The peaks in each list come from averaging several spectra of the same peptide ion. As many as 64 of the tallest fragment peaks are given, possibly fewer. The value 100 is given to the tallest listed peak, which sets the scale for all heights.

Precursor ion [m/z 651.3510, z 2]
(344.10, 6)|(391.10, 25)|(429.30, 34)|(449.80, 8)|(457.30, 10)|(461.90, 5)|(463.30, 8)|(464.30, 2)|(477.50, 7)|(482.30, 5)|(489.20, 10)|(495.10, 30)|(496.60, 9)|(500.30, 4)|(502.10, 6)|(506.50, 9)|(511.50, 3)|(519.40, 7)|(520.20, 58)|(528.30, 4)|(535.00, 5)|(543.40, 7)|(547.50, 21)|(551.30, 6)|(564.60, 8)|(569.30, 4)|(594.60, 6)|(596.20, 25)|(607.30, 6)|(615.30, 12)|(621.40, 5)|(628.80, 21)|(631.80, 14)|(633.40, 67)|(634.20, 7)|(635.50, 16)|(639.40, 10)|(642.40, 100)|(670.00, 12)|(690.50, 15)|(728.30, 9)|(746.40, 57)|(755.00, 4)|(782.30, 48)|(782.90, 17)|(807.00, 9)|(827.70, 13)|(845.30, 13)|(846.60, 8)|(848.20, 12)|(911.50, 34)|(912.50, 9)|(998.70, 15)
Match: DDILVLLESER
Estimated confidence: 0.99
Mods: none; Backbone bonds with an ion: 7 of 10; Order not fixed by the main ion series: D1-I3, E10-R11
Identified fragments:
642.40  parent-H2O^2+
633.40  y5
520.20  y4
746.40  y6
782.30  b7
911.50  b8
429.30  a4
391.10  y3
998.70  b9
845.30  y7
615.30  y5-H2O
457.30  b4
728.30  y6-H2O
912.50  b8 isotope
344.10  b3
502.10  y4-H2O
528.30  a5

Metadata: The sample is from Schizosaccharomyces pombe. MS2 fragmentation method: CID. The fragment scans are low resolution (about ±0.5 m/z).